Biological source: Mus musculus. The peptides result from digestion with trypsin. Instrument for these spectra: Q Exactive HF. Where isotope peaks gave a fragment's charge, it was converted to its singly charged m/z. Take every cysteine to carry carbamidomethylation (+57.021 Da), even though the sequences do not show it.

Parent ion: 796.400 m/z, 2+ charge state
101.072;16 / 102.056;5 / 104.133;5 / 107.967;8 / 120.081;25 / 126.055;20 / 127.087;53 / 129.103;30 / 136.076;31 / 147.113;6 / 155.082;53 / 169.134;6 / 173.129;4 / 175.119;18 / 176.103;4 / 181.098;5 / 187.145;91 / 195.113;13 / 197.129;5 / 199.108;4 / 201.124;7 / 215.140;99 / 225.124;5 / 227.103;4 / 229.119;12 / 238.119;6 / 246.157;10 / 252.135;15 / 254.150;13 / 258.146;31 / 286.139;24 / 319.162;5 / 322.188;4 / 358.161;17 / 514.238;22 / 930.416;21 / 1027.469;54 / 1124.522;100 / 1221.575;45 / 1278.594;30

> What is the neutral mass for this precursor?
Using (m/z − 1.00728) × 2, the mass is 1590.785 Da.

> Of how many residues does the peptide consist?
The peptide is 14 residues long.

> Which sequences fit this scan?
TLVGPPPPSYTCFR - high

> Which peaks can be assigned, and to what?
m/z 120.081: F immonium
m/z 127.087: int(GP-CO)
m/z 136.076: Y immonium
m/z 155.082: int(GP)
m/z 175.119: y1
m/z 187.145: a2
m/z 195.113: int(PP)
m/z 197.129: b2-H2O
m/z 215.140: b2
m/z 252.135: int(GPP)
m/z 254.150: int(VGP)
m/z 322.188: y2
m/z 514.238: y8²⁺
m/z 930.416: y7
m/z 1027.469: y8
m/z 1124.522: y9
m/z 1221.575: y10
m/z 1278.594: y11

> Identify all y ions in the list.
y1, y2, y7, y8, y9, y10 and y11.

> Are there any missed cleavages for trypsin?
No missed sites.

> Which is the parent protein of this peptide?
E3 ubiquitin-protein ligase RBBP6 (Rbbp6, P97868), residues 151 to 164.

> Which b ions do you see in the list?
b2.